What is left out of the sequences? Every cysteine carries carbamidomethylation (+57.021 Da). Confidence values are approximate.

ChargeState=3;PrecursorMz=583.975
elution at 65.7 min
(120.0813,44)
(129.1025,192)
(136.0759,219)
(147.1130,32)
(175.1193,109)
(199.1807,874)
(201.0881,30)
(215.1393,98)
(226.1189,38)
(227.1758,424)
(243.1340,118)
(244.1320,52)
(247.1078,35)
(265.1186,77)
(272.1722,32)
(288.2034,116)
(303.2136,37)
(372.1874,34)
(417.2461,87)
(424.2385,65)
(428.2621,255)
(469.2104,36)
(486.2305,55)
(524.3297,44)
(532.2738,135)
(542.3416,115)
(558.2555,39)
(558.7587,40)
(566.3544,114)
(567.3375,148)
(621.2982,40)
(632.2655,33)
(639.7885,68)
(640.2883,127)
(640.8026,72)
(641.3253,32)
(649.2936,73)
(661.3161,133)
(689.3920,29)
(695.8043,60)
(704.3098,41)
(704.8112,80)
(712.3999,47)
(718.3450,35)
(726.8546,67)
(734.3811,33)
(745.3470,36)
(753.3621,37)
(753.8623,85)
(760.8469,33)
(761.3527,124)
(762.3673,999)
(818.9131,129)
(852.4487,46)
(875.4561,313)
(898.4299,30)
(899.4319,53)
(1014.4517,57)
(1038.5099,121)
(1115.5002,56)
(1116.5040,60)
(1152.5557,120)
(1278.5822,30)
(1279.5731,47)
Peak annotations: immonium Y = 136.0759, y1 = 175.1193, a2 = 199.1807, IT internal = 215.1393, b2 = 227.1758, EL internal = 243.1340, DK internal = 244.1320, y2 = 288.2034, AGDK internal = 372.1874, y3 = 417.2461, y4 = 532.2738, y5 = 661.3161, b7 = 712.3999, y12-NH3²⁺ = 718.3450, y12²⁺ = 726.8546, y13-H2O²⁺ = 753.3621, y13-NH3²⁺ = 753.8623, y6 = 762.3673, y14²⁺ = 818.9131, b8 = 875.4561, y8 = 1038.5099, y9 = 1152.5557
Possible identities: {"ILAGDKNYITEDELR": "firm"}
Protein: Alpha-actinin-1 (Actn1, Q7TPR4) | Location: 835-849 | Species: Mus musculus | Observed mass: 1748.903 Da | Residues the ladder does not order: G4-K6

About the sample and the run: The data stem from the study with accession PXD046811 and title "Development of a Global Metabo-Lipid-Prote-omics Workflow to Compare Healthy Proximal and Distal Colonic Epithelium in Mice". Taxonomy: Mus musculus. Sample conditions: genotype: wild type; health: healthy. The digesting enzyme was trypsin. The instrument in this experiment was Q Exactive HF-X; ions were fragmented by HCD.